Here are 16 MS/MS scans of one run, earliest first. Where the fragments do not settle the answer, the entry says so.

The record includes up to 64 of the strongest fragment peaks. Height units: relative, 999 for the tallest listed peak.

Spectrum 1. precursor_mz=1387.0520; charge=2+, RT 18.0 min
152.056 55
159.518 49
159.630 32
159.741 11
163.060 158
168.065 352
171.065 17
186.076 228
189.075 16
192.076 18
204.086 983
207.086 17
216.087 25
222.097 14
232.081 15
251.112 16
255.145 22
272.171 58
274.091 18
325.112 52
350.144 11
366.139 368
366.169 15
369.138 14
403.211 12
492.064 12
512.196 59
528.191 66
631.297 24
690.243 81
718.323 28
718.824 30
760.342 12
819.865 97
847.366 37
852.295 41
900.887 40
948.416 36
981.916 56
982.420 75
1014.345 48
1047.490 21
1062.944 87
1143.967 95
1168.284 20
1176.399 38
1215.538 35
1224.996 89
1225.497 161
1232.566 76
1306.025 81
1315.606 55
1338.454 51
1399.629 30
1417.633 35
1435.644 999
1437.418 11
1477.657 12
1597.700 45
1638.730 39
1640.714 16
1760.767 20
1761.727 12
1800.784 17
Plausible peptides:
1. ANVTSENNMPR plus an N-glycan near 1541 Da; its composition is open 0.90
Annotation: 168.07 is ox HexNAc-2H2O, 186.08 is ox HexNAc-H2O, 204.09 is ox HexNAc, 255.15 is y2-NH3+, 272.17 is y2+, 366.14 is ox HexHexNAc, 403.21 is y3+, 528.19 is ox Hex2HexNAc, 631.30 is y5+, 718.32 is Y1++, 718.82 is Y1++ isotope, 760.34 is y6+, 819.87 is Y2++, 847.37 is y7+, 900.89 is Y3++, 948.42 is y8+, 981.92 is Y4++, 982.42 is Y4++ isotope, 1047.49 is y9+, 1062.94 is Y5++, 1232.57 is Y0+, 1435.64 is Y1+, 1638.73 is Y2+, 1800.78 is Y3+

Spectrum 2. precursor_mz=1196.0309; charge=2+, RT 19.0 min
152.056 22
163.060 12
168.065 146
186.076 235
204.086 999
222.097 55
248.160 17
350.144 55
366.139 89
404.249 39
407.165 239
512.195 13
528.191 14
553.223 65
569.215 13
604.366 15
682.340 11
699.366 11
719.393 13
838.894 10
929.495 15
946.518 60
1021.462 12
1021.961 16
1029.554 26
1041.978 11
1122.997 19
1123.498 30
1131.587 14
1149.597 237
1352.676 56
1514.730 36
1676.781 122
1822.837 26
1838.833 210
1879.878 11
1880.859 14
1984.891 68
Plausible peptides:
1. LN(HexNAc4Hex3Fuc1)DTVGVTK 0.90
Annotation: 168.07 is ox HexNAc-2H2O, 186.08 is ox HexNAc-H2O, 204.09 is ox HexNAc, 248.16 is y2+, 366.14 is ox HexHexNAc, 404.25 is y4+, 512.20 is ox HexHexNAcFuc, 528.19 is ox Hex2HexNAc, 604.37 is y6+, 682.34 is b7-NH3+, 699.37 is b7+, 719.39 is y7+, 838.89 is Y4++, 946.52 is Y0+, 1149.60 is Y1+, 1352.68 is Y2+, 1514.73 is Y3+, 1676.78 is Y4+, 1838.83 is Y5+

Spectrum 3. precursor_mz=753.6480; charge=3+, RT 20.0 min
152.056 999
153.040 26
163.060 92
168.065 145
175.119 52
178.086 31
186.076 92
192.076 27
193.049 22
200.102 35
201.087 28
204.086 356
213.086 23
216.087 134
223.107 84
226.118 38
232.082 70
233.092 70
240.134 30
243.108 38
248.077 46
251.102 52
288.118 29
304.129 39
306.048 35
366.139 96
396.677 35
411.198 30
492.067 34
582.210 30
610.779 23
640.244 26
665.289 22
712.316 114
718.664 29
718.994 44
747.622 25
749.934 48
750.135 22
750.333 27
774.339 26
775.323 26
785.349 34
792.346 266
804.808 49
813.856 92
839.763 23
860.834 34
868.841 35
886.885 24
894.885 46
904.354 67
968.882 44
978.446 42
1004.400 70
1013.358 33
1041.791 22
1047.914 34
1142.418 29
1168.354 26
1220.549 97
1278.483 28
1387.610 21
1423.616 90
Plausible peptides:
1. N(HexNAc2Hex3Fuc1)QSVPLSC(cam)C(cam)R 0.90
Annotation: 168.07 is ox HexNAc-2H2O, 175.12 is y1+, 186.08 is ox HexNAc-H2O, 204.09 is ox HexNAc, 243.11 is b2+, 366.14 is ox HexHexNAc, 396.68 is y6++, 411.20 is b4-H2O+, 582.21 is y4+, 610.78 is Y0++, 712.32 is Y1++, 774.34 is y6-H2O+, 775.32 is y6-NH3+, 785.35 is Y1+Fuc++, 792.35 is y6+, 813.86 is Y2++, 886.89 is Y2+Fuc++, 894.89 is Y3++, 978.45 is y8+, 1220.55 is Y0+, 1423.62 is Y1+

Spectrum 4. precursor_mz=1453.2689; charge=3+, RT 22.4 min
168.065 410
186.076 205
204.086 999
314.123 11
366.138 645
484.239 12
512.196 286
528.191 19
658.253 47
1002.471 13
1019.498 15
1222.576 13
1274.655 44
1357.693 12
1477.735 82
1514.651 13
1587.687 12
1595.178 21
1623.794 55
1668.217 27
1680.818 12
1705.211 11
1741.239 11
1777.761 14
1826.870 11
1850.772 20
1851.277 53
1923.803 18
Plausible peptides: none found

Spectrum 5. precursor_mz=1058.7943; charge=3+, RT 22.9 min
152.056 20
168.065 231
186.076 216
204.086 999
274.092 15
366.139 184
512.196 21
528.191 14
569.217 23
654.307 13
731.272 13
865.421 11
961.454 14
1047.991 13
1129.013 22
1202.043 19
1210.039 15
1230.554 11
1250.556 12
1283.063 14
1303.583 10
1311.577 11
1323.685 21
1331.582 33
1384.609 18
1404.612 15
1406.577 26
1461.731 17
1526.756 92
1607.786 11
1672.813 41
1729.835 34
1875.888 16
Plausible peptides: none found

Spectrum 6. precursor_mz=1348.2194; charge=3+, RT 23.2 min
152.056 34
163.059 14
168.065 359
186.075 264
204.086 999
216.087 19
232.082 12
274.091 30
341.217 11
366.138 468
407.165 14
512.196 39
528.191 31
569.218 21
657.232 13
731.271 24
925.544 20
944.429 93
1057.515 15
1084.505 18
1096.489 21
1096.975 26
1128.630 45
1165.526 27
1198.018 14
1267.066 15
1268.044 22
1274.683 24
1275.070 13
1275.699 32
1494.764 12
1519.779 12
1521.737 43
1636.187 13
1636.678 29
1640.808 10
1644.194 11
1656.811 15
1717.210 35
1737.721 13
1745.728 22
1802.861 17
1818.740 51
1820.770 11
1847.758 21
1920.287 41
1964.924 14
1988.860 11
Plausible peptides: no confident match

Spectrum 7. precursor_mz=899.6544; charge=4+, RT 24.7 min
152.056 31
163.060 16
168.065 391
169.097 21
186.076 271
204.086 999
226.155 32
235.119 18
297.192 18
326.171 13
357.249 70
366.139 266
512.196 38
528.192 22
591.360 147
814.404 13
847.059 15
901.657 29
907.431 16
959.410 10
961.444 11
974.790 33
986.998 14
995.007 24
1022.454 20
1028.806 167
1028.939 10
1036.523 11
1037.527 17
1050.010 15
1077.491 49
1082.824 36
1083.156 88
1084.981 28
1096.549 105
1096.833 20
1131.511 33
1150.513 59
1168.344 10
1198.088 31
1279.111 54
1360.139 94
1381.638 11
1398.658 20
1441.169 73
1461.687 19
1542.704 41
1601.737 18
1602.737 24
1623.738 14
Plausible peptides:
1. APKPVEMVEN(HexNAc4Hex4Fuc1)STDPHPIK 0.90
Annotation: 168.07 is ox HexNAc-2H2O, 169.10 is b2+, 186.08 is ox HexNAc-H2O, 204.09 is ox HexNAc, 226.16 is int(PK), 235.12 is int(PH), 297.19 is b3+, 326.17 is int(PVE), 357.25 is y3+, 366.14 is ox HexHexNAc, 512.20 is ox HexHexNAcFuc, 528.19 is ox Hex2HexNAc, 591.36 is y5+, 995.01 is Y0++, 1096.55 is Y1++, 1198.09 is Y2++, 1279.11 is Y3++, 1360.14 is Y4++, 1381.64 is b13-NH3+, 1398.66 is b13+, 1441.17 is Y5++

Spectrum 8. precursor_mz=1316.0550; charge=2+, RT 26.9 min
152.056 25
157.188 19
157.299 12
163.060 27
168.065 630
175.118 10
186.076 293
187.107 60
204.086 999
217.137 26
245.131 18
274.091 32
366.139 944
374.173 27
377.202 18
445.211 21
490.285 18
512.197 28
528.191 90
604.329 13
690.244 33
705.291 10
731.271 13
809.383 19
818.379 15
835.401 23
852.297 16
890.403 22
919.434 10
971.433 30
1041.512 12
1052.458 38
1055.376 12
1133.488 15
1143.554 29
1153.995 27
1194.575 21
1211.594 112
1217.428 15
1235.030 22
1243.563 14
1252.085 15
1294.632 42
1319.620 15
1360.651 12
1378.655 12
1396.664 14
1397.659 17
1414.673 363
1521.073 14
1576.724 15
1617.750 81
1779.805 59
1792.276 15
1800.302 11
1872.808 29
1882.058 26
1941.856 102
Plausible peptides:
1. MLEAYNLTEK carrying about 1420 Da of N-glycan of unsettled composition 0.90
Annotation: 168.07 is ox HexNAc-2H2O, 186.08 is ox HexNAc-H2O, 204.09 is ox HexNAc, 217.14 is a2+, 245.13 is b2+, 366.14 is ox HexHexNAc, 374.17 is b3+, 377.20 is y3+, 445.21 is b4+, 490.29 is y4+, 528.19 is ox Hex2HexNAc, 604.33 is y5+, 705.29 is b6-NH3+, 809.38 is Y2++, 818.38 is b7-NH3+, 835.40 is b7+, 890.40 is Y3++, 971.43 is Y4++, 1052.46 is Y5++, 1211.59 is Y0+, 1414.67 is Y1+, 1617.75 is Y2+, 1779.81 is Y3+, 1941.86 is Y4+

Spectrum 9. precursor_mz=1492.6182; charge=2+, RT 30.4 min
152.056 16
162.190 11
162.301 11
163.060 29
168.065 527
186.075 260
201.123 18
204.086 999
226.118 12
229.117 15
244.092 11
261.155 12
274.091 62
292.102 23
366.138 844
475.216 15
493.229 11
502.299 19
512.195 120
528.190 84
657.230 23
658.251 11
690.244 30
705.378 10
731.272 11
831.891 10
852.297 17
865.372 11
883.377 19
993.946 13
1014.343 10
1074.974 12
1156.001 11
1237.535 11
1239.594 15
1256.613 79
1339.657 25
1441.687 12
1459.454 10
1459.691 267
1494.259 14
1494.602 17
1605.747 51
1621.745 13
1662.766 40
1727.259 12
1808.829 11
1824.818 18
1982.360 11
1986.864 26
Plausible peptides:
1. DIYTFDGALNK plus an N-glycan near 1728 Da; its composition is open 0.90
Annotation: 168.07 is ox HexNAc-2H2O, 186.08 is ox HexNAc-H2O, 201.12 is a2+, 204.09 is ox HexNAc, 229.12 is b2+, 244.09 is int(DGA), 261.16 is y2+, 366.14 is ox HexHexNAc, 475.22 is b4-H2O+, 493.23 is b4+, 502.30 is y5+, 512.20 is ox HexHexNAcFuc, 528.19 is ox Hex2HexNAc, 831.89 is Y2++, 865.37 is b8-H2O+, 883.38 is b8+, 993.95 is Y4++, 1074.97 is Y5++, 1256.61 is Y0+, 1459.69 is Y1+, 1605.75 is Y1+Fuc+, 1662.77 is Y2+, 1808.83 is Y2+Fuc+, 1824.82 is Y3+, 1986.86 is Y4+

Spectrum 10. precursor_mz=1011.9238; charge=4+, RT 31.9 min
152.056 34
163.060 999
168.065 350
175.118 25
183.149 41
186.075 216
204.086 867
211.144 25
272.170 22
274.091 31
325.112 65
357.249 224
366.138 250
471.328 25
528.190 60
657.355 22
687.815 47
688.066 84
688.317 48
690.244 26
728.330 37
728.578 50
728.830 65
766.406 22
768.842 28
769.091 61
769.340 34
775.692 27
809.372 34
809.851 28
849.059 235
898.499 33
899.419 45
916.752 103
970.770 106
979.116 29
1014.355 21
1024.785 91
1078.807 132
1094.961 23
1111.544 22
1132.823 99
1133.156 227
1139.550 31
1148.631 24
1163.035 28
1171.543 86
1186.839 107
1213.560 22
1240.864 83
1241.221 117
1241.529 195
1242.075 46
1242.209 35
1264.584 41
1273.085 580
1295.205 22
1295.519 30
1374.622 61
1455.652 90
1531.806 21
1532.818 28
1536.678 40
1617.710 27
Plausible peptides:
1. YGNMTEDHVM(ox)HLLQNADPLK with an N-glycan of about 1703 Da, composition not settled 0.90
Annotation: 168.07 is ox HexNAc-2H2O, 183.15 is int(PL-CO), 186.08 is ox HexNAc-H2O, 204.09 is ox HexNAc, 211.14 is int(PL), 357.25 is y3+, 366.14 is ox HexHexNAc, 528.19 is ox Hex2HexNAc, 657.36 is y6+, 687.82 is Y2++++, 688.07 is Y2++++ isotope, 688.32 is Y2++++ 2nd isotope, 728.33 is Y3++++, 728.58 is Y3++++ isotope, 728.83 is Y3++++ 2nd isotope, 766.41 is y13++, 768.84 is Y4++++, 769.09 is Y4++++ isotope, 769.34 is Y4++++ 2nd isotope, 849.06 is Y1+++, 898.50 is y8+, 916.75 is Y2+++, 970.77 is Y3+++, 1024.79 is Y4+++, 1078.81 is Y5+++, 1148.63 is y10+, 1171.54 is Y0++, 1273.09 is Y1++, 1374.62 is Y2++, 1455.65 is Y3++, 1531.81 is y13+, 1532.82 is y13+ isotope, 1536.68 is Y4++, 1617.71 is Y5++

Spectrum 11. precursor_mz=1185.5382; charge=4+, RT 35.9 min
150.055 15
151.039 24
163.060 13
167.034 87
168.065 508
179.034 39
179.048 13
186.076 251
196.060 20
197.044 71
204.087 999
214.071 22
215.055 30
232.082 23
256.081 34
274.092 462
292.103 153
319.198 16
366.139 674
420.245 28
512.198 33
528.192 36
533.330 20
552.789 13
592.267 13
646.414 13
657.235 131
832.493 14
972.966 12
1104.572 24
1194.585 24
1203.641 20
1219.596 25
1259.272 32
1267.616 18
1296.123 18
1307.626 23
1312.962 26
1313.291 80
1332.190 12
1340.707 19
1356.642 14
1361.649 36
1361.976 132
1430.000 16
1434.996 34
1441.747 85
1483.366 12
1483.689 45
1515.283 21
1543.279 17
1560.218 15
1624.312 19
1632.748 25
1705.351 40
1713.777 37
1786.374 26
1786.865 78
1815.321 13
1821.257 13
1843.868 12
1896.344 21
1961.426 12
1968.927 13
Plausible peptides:
1. MVSHHN(HexNAc4Hex5Fuc1NeuAc1)LTTGATLINEQWLLTTAK 0.90
Annotation: 168.07 is ox HexNAc-2H2O, 186.08 is ox HexNAc-H2O, 204.09 is ox HexNAc, 274.09 is ox NeuAc-H2O, 292.10 is ox NeuAc, 319.20 is y3+, 366.14 is ox HexHexNAc, 420.25 is y4+, 512.20 is ox HexHexNAcFuc, 528.19 is ox Hex2HexNAc, 533.33 is y5+, 592.27 is b5+, 646.41 is y6+, 657.24 is ox HexHexNAcNeuAc, 832.49 is y7+, 1203.64 is y10+, 1441.75 is Y1++, 1543.28 is Y2++, 1624.31 is Y3++, 1786.37 is Y5++, 1786.87 is Y5++ isotope

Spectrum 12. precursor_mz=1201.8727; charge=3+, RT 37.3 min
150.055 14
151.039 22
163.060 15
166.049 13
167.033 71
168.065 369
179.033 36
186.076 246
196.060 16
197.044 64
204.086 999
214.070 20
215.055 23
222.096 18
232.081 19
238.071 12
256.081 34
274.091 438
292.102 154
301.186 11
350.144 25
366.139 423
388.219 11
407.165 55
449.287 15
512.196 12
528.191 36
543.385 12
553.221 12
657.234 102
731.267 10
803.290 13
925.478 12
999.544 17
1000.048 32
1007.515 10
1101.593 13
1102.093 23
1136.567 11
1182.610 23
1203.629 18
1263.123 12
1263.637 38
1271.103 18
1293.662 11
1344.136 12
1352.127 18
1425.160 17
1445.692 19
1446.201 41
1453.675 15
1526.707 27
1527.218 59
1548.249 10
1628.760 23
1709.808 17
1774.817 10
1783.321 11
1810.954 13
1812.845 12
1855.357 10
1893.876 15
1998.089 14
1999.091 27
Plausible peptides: unknown

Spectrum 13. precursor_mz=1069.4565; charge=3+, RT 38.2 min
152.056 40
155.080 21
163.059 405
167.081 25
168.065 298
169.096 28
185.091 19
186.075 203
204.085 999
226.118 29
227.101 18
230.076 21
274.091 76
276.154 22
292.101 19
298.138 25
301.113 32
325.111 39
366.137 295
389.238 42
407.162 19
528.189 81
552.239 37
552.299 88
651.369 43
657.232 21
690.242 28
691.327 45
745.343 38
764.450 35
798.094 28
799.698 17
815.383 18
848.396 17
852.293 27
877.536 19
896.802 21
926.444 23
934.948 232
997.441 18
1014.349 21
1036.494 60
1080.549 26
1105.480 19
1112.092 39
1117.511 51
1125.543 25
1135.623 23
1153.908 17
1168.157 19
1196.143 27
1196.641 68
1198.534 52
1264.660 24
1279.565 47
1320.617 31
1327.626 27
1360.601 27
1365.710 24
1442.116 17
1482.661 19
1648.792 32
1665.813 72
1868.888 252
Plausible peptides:
1. DNATEEEILVYLEK plus an N-glycan near 1541 Da; its composition is open 0.90
Annotation: 168.07 is ox HexNAc-2H2O, 186.08 is ox HexNAc-H2O, 204.09 is ox HexNAc, 230.08 is b2+, 276.15 is y2+, 301.11 is b3+, 366.14 is ox HexHexNAc, 389.24 is y3+, 528.19 is ox Hex2HexNAc, 552.30 is y4+, 651.37 is y5+, 691.33 is Y2+++, 745.34 is Y3+++, 764.45 is y6+, 877.54 is y7+, 934.95 is Y1++, 997.44 is b9-H2O+, 1036.49 is Y2++, 1117.51 is Y3++, 1135.62 is y9+, 1198.53 is Y4++, 1264.66 is y10+, 1279.57 is Y5++, 1365.71 is y11+, 1665.81 is Y0+, 1868.89 is Y1+

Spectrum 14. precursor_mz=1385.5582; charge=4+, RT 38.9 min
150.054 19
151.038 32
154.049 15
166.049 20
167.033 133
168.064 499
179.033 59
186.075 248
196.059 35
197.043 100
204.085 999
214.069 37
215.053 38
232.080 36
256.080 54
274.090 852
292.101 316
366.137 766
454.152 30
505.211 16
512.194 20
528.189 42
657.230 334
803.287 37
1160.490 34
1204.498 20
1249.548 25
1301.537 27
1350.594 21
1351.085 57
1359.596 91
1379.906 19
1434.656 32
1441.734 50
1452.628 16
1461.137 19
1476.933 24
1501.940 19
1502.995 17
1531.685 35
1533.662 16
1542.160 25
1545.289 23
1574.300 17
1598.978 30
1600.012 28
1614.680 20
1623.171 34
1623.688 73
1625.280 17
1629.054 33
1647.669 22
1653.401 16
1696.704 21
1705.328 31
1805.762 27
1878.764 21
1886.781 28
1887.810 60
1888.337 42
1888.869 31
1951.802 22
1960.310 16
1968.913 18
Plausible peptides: unknown

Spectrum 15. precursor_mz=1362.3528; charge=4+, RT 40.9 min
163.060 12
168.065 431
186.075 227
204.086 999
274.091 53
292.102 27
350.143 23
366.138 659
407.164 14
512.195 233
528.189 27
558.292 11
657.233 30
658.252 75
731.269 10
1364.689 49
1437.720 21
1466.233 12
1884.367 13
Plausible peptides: unassigned

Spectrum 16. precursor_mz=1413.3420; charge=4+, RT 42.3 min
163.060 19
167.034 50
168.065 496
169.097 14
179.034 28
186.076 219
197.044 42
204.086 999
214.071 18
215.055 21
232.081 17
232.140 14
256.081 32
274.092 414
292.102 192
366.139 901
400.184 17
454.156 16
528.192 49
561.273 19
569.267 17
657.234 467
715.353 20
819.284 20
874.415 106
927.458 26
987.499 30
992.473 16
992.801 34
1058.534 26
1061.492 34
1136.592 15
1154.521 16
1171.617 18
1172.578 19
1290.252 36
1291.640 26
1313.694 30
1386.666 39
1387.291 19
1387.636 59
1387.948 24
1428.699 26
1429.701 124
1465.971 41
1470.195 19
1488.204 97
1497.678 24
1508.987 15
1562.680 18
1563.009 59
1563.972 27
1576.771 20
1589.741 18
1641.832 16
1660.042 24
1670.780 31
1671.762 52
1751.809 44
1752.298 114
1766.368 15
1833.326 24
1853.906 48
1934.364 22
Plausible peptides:
1. NISDGFDGIPDNVDAALALPAHSYSGR with an N-glycan of about 2878 Da, composition not settled 0.90
Annotation: 168.07 is ox HexNAc-2H2O, 169.10 is int(PA), 186.08 is ox HexNAc-H2O, 204.09 is ox HexNAc, 232.14 is y2+, 274.09 is ox NeuAc-H2O, 292.10 is ox NeuAc, 366.14 is ox HexHexNAc, 400.18 is int(NVDA), 528.19 is ox Hex2HexNAc, 569.27 is y5+, 657.23 is ox HexHexNAcNeuAc, 874.42 is y8+, 927.46 is y18++, 987.50 is y9+, 992.47 is Y1+++, 992.80 is Y1+++ isotope, 1058.53 is y10+, 1171.62 is y11+, 1313.69 is y13+, 1386.67 is Y0++, 1488.20 is Y1++, 1589.74 is Y2++, 1641.83 is y16+, 1670.78 is Y3++, 1853.91 is y18+

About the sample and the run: Proteins were digested with trypsin. Fragmented using HCD.